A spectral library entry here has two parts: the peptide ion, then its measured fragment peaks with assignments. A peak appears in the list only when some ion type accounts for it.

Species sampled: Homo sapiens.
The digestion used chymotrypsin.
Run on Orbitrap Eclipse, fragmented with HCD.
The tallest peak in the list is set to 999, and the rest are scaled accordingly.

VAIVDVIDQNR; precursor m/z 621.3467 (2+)
pic 143.118 / 130 a2
pic 158.092 / 74 y1-NH3
pic 171.113 / 204 b2
pic 284.197 / 252 b3
pic 328.187 / 83 int. IVD
pic 399.225 / 72 int. AIVD
pic 417.221 / 183 y3
pic 498.296 / 77 b5
pic 532.249 / 218 y4
pic 645.333 / 386 y5
pic 744.400 / 313 y6
pic 859.427 / 999 y7
pic 958.495 / 779 y8
pic 1071.578 / 217 y9
pic 1142.615 / 90 y10
P(correct): 99%

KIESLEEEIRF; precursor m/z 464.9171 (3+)
pic 120.080 / 345 immonium F
pic 166.086 / 172 y1
pic 305.160 / 168 y2-NH3
pic 312.155 / 111 int. IES-H2O
pic 322.187 / 537 y2
pic 330.165 / 103 int. IES
pic 353.219 / 83 b3-H2O
pic 371.232 / 145 b3
pic 430.267 / 101 a4
pic 435.271 / 761 y3
pic 440.250 / 256 b4-H2O
pic 458.260 / 418 b4
pic 543.350 / 244 a5
pic 553.333 / 158 b5-H2O
pic 564.313 / 682 y4
pic 571.344 / 410 b5
pic 675.341 / 303 y5-H2O
pic 693.355 / 999 y5
pic 700.385 / 156 b6
pic 804.386 / 354 y6-H2O
pic 822.397 / 290 y6
P(correct): 99%

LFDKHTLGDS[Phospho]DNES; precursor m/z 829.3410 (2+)
pic 120.081 / 315 immonium F
pic 216.097 / 121 int. NE-CO
pic 217.082 / 277 y2-H2O
pic 233.165 / 609 a2
pic 244.093 / 216 int. NE
pic 244.128 / 146 int. DK
pic 261.160 / 224 b2
pic 376.187 / 155 b3
pic 606.290 / 273 b11-H3PO4(2+)
pic 623.330 / 412 b5-H2O
pic 663.311 / 475 b12-H3PO4(2+)
pic 705.226 / 135 y7-H3PO4
pic 712.301 / 126 b12(2+)
pic 724.379 / 106 b6-H2O
pic 727.833 / 596 b13-H3PO4(2+)
pic 742.387 / 333 b6
pic 776.817 / 110 b13(2+)
pic 780.354 / 941 parent-H3PO4(2+)
pic 780.853 / 999 parent-H3PO4(2+) 13C
pic 820.324 / 114 parent-H2O(2+)
pic 837.457 / 200 b7-H2O
pic 855.472 / 480 b7
pic 894.480 / 115 b8-H2O
pic 912.492 / 190 b8
pic 1027.518 / 279 b9
pic 1056.410 / 115 y10-H3PO4
pic 1194.514 / 183 b10
pic 1211.566 / 281 b11-H3PO4
pic 1299.541 / 162 y12-H3PO4
P(correct): 98%

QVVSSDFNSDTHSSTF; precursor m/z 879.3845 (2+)
pic 120.081 / 65 immonium F
pic 166.086 / 72 y1
pic 187.107 / 77 int. VS
pic 200.139 / 999 a2
pic 210.124 / 277 b2-H2O
pic 211.108 / 78 b2-NH3
pic 228.134 / 629 b2
pic 239.114 / 89 int. TH
pic 267.134 / 90 y2
pic 272.088 / 68 int. SSD-H2O
pic 290.098 / 103 int. SSD
pic 309.193 / 230 b3-H2O
pic 310.177 / 180 b3-NH3
pic 327.203 / 204 b3
pic 396.225 / 67 b4-H2O
pic 397.210 / 163 b4-NH3
pic 578.257 / 244 y5
pic 598.281 / 90 b6-H2O
pic 650.288 / 76 b12-H2O(2+)
pic 679.304 / 230 y6
pic 794.330 / 100 y7
pic 870.379 / 128 parent-H2O(2+)
pic 870.880 / 268 parent-H2O(2+) 13C
pic 881.362 / 194 y8
pic 977.402 / 60 y9-H2O
pic 978.388 / 61 y9-NH3
pic 995.405 / 201 y9
pic 1142.471 / 210 y10
pic 1162.490 / 114 b11-H2O
pic 1257.499 / 167 y11
pic 1258.504 / 177 y11 13C
pic 1327.517 / 76 y12-NH3
pic 1344.532 / 220 y12
pic 1345.534 / 222 y12 13C
pic 1413.550 / 97 y13-H2O
pic 1414.547 / 139 y13-NH3
pic 1431.561 / 465 y13
pic 1432.564 / 592 y13 13C
pic 1530.631 / 356 y14
pic 1531.633 / 509 y14 13C
P(correct): 99%